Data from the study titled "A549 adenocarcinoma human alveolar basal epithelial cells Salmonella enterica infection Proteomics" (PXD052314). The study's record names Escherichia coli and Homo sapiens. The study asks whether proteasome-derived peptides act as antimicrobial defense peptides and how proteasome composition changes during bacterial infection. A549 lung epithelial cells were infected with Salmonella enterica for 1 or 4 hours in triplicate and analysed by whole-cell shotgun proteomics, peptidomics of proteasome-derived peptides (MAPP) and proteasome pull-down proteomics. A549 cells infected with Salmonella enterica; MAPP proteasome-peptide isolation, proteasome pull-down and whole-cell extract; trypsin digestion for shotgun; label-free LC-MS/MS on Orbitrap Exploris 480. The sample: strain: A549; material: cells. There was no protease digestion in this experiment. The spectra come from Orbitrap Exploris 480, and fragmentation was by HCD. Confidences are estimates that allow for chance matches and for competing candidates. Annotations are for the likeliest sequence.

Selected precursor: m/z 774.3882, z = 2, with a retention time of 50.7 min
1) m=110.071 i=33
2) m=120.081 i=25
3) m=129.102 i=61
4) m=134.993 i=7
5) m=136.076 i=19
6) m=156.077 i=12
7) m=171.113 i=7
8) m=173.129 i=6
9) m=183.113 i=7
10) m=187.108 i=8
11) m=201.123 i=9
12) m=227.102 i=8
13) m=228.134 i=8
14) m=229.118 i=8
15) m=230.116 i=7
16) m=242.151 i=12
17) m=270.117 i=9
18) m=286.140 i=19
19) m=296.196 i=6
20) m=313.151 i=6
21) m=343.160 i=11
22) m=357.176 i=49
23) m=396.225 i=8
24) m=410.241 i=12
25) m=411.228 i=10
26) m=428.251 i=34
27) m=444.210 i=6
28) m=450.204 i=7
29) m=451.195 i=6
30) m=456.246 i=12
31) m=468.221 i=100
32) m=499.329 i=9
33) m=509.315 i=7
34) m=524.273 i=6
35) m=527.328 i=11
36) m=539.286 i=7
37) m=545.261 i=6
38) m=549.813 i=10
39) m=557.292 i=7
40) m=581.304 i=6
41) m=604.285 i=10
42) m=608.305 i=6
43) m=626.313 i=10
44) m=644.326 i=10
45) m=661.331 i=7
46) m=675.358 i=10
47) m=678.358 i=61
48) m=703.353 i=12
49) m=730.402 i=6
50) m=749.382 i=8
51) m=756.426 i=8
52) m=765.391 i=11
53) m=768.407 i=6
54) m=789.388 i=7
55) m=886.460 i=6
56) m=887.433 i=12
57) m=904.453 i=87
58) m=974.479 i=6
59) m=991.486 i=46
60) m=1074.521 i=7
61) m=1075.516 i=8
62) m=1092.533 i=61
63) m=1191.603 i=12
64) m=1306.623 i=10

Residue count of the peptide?
The peptide has 15 residues.

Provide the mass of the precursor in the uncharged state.
Mass (neutral) 1546.762 Da, computed as (m/z − 1.00728) × 2.

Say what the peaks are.
110.071 imm(H), 156.077 y1, 171.113 internal GL, 173.129 internal VT-CO, 183.113 internal VT-H2O, 201.123 internal VT, 227.102 internal PE, 229.118 internal LD, 242.151 b3, 270.117 y2, 286.140 internal GLD, 313.151 internal PTN, 357.176 b4, 428.251 a5, 451.195 y4-NH3, 456.246 b5, 468.221 y4, 539.286 b6-H2O, 557.292 b6, 581.304 y5, 626.313 b7-H2O, 644.326 b7, 661.331 y6-NH3, 678.358 y6, 765.391 precursor-H2O++, 789.388 y7-H2O, 887.433 y8-NH3, 904.453 y8, 991.486 y9, 1074.521 y10-H2O, 1075.516 y10-NH3, 1092.533 y10, 1191.603 y11, 1306.623 y12

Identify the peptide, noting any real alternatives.
AGLDVTSPEPLPTNH
Confidence: firm
Other contenders: none found

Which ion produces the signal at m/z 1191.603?
m/z: 1191.603 | Ion: y11 | Description: the last 11 residues (VTSPEPLPTNH), charge 1+

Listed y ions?
y1, y2, y4, y5, y6, y8, y9, y10, y11 and y12.

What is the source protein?
Glyoxylate reductase/hydroxypyruvate reductase (GRHPR, Q9UBQ7, Homo sapiens), residues 266 to 280.